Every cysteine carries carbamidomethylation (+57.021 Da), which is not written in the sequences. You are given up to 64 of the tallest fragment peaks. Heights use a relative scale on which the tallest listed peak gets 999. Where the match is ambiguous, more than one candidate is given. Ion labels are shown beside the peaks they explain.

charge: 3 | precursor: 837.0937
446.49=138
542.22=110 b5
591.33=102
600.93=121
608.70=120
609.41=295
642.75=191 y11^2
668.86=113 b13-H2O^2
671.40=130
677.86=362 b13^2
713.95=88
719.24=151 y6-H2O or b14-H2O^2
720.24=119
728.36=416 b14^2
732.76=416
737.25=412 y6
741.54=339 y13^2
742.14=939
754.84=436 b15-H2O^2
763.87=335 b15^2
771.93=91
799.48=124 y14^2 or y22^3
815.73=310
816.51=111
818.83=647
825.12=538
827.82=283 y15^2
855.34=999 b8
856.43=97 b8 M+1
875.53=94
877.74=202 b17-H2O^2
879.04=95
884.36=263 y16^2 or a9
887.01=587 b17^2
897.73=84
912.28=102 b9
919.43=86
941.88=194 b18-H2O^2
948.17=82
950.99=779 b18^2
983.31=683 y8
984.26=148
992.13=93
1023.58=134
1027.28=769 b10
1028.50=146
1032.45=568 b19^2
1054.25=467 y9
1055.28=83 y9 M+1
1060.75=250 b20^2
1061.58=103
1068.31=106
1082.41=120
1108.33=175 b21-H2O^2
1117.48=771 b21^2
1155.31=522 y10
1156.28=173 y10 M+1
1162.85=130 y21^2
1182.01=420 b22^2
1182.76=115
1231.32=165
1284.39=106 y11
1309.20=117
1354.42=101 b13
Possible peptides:
1) IANDKSLIGDPTETAM[+15.9949]VQYGLEK	very strong
Modified residues: oxidation on M16
Calculated monoisotopic mass: 2508.2418 Da
Precursor error: +7.0 ppm
Matched intensity: 67%
Bonds covered: 15 of 22
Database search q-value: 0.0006
Protein: P-type Ca(2+) transporter (C8U37_10563, A0A2T5IMW7)
Organism: Trichococcus patagoniensis
Observed mass: 2508.259 Da
Order taken from the database: I1-A2, N3-K5, S6-I8, P11-T12, M16-V17

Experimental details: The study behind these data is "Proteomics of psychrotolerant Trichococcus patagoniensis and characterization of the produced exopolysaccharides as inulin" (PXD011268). The sample material stems from Trichococcus patagoniensis. Sample conditions: strain: DSM 18806T; material: cells; treatment: growth at 30 °C; extract: French press lysate, in-gel tryptic digest; fraction: gel slice a. Digestion enzyme: trypsin. Setup: LTQ Orbitrap, CID. Fragment tolerance: 0.5 m/z.